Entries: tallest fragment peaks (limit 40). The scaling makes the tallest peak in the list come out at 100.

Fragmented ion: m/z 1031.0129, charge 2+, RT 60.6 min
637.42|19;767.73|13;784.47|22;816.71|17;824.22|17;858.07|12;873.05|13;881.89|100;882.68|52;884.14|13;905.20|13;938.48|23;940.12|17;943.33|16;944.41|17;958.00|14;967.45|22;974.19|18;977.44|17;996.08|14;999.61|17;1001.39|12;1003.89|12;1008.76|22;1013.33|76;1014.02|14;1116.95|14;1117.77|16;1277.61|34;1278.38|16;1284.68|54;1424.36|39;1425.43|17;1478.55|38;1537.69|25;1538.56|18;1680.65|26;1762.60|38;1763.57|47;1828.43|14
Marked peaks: {"637.42": "b(6)+", "784.47": "b(7)+", "873.05": "y(15)-H2O++", "881.89": "y(15)++", "938.48": "y(16)++", "943.33": "y(8)+", "944.41": "b(8)+", "958.00": "b(17)++ or y(17)-H2O++", "1013.33": "b(9)-H2O+ or y(9)-NH3+", "1277.61": "y(11)+", "1424.36": "y(12)+", "1425.43": "y(12)+ isotope", "1478.55": "b(13)+", "1537.69": "y(13)+", "1538.56": "y(13)+ isotope", "1680.65": "b(15)+", "1762.60": "y(15)+", "1763.57": "y(15)+ isotope"}
Suggested sequence: KGLPQLFC(+57.02)SSSC(+57.02)LTTFSK
Probability correct: 0.99
Modified residues: carbamidomethylation on C8 and carbamidomethylation on C12
Elemental formula: C90H145N23O28S2
Monoisotopic mass: 2060.0071 Da
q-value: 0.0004
From protein: Zinc finger MYM-type protein 3 (ZMYM3, Q14202)
Taxon: Homo sapiens
Neutral mass: 2060.011 Da
Residues the ladder does not order: K1-G2, P4-Q5, S11-L13, F16-K18

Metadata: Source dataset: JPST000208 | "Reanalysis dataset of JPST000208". Derived from Homo sapiens. Recorded for this sample: material: cultured cells; health: colorectal cancer; mixed cell lines: SW480 (non-metastatic) and SW620 (metastatic). Proteins were digested with trypsin. The measurements were made on LTQ Orbitrap Velos. Fragment masses are of low resolution, good to about 0.5 m/z.